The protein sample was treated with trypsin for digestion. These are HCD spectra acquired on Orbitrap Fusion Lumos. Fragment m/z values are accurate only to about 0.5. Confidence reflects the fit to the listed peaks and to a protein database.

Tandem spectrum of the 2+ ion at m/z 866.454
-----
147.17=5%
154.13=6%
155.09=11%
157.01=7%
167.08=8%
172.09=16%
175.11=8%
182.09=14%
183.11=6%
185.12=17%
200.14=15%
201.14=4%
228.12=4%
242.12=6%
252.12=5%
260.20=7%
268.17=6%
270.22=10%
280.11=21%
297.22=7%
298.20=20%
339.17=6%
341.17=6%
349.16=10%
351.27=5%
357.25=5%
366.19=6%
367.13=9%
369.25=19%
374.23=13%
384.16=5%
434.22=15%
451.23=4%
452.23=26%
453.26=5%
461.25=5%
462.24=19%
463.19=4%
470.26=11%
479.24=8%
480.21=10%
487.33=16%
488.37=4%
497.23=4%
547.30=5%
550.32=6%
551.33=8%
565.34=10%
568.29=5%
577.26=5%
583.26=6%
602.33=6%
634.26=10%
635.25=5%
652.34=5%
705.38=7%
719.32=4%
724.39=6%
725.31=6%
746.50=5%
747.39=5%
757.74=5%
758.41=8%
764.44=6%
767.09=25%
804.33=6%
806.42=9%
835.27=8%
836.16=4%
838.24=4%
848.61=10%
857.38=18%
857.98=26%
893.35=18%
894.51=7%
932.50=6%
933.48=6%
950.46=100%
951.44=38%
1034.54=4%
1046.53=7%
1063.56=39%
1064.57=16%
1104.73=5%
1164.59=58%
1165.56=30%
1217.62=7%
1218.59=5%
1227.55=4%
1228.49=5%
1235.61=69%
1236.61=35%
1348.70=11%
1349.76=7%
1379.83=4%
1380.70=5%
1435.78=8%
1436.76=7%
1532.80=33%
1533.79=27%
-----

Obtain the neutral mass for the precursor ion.
Evaluating 2 × (m/z − 1.00728) gives 1730.893 Da.

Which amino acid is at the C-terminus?
K, that is, lysine.

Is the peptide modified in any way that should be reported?
No, none.

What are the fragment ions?
147.17 (y1), 172.09 (a2), 182.09 (b2-H2O), 200.14 (b2), 242.12 (y2-H2O), 260.20 (y2), 280.11 (b3-NH3), 297.22 (b3), 357.25 (y3-NH3), 366.19 (b4-H2O), 367.13 (b4-NH3), 374.23 (y3), 384.16 (b4), 470.26 (y4-NH3), 479.24 (b5-H2O), 480.21 (b5-NH3), 487.33 (y4), 488.37 (y4 M+1), 497.23 (b5), 550.32 (b6-H2O), 551.33 (b6-NH3), 568.29 (b6), 602.33 (y5), 652.34 (b7-NH3), 705.38 (y6), 764.44 (b8-H2O), 767.09 (y15++), 806.42 (y7), 857.38 (parent-H2O++), 893.35 (y8), 894.51 (y8 M+1), 932.50 (y9-H2O), 950.46 (y9), 951.44 (y9 M+1), 1046.53 (y10-NH3), 1063.56 (y10), 1064.57 (y10 M+1), 1164.59 (y11), 1165.56 (y11 M+1), 1227.55 (b13-H2O), 1228.49 (b13-NH3), 1235.61 (y12), 1236.61 (y12 M+1), 1348.70 (y13), 1349.76 (y13 M+1), 1435.78 (y14), 1436.76 (y14 M+1), 1532.80 (y15), 1533.79 (y15 M+1)

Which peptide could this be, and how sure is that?
QAPSIATIGSTCDLNLK, probability 0.99

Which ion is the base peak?
The ion observed at m/z 950.46 is y9. It represents the last 9 residues (GSTCDLNLK), charge 1+.

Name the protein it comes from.
Filamin-C (FLNC, Q14315), residues 2143 to 2159.

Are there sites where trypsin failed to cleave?
There are none.